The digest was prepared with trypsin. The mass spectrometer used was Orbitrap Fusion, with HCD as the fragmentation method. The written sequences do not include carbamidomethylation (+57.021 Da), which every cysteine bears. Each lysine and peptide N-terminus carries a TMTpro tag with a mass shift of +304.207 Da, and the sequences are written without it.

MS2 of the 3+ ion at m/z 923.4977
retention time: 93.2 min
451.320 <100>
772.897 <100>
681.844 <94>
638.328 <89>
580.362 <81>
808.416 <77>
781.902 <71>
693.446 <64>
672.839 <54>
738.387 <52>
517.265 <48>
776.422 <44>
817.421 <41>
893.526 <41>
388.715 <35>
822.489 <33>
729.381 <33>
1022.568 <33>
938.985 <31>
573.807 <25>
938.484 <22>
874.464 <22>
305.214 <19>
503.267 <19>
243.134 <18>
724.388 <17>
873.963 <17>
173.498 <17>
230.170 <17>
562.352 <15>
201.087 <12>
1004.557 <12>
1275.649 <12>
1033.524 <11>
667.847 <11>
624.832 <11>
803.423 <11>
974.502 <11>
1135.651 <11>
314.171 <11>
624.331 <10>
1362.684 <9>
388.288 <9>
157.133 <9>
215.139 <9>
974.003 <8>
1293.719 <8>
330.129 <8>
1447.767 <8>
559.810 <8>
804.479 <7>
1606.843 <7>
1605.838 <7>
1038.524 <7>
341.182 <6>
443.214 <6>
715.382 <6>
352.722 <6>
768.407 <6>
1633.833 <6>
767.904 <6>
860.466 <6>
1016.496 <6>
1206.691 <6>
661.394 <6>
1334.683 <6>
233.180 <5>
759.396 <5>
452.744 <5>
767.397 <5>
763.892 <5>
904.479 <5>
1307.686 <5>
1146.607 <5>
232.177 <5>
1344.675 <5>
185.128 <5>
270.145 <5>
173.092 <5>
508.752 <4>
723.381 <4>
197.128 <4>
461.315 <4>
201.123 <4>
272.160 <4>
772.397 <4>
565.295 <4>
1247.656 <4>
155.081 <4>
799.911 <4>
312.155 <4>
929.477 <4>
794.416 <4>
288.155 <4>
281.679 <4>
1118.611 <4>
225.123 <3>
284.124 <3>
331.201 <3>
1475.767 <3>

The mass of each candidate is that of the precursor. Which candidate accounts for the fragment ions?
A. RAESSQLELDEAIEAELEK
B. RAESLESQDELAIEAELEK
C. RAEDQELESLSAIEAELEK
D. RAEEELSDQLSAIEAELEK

C, peptide RAEDQELESLSAIEAELEK.

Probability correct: 99%
Fragment annotation: 157.133 -> int AI-CO | 173.092 -> int AE-CO | 185.128 -> int AI | 201.087 -> int AE | 201.123 -> int SL | 215.139 -> int EL-CO | 225.123 -> int EL-H2O | 243.134 -> int EL | 270.145 -> int SLS-H2O | 272.160 -> int LSA | 281.679 -> y2-H2O^2 | 288.155 -> int SLS | 305.214 -> cleaved tag | 314.171 -> int AIE | 330.129 -> int EAE | 331.201 -> b3^2 | 388.715 -> b4^2 | 443.214 -> int IEAE | 451.320 -> y1 | 452.744 -> b5^2 | 461.315 -> b1 | 508.752 -> b6-NH3^2 | 517.265 -> b6^2 | 562.352 -> y2-H2O | 565.295 -> b7-NH3^2 | 573.807 -> b7^2 | 580.362 -> y2 | 638.328 -> b8^2 | 661.394 -> b3 | 672.839 -> b9-H2O^2 | 681.844 -> b9^2 | 693.446 -> y3 | 729.381 -> b10-H2O^2 | 738.387 -> b10^2 | 759.396 -> b4-NH3 | 772.897 -> b11-H2O^2 | 776.422 -> b4 | 781.902 -> b11^2 | 803.423 -> y12-NH3^2 | 804.479 -> y4-H2O | 808.416 -> b12-H2O^2 | 817.421 -> b12^2 | 822.489 -> y4 | 873.963 -> b13^2 | 874.464 -> b13^2 isotope | 893.526 -> y5 | 904.479 -> b5 | 929.477 -> b14-H2O^2 | 938.484 -> b14^2 | 938.985 -> b14^2 isotope | 974.003 -> b15^2 | 974.502 -> b15^2 isotope | 1004.557 -> y6-H2O | 1016.496 -> b6-NH3 | 1022.568 -> y6 | 1033.524 -> b6 | 1038.524 -> b16^2 | 1118.611 -> a7 | 1135.651 -> y7 | 1146.607 -> b7 | 1206.691 -> y8 | 1247.656 -> a8 | 1275.649 -> b8 | 1293.719 -> y9 | 1334.683 -> a9 | 1344.675 -> b9-H2O | 1362.684 -> b9 | 1447.767 -> a10 | 1475.767 -> b10 | 1605.838 -> a12 | 1606.843 -> a12 isotope | 1633.833 -> b12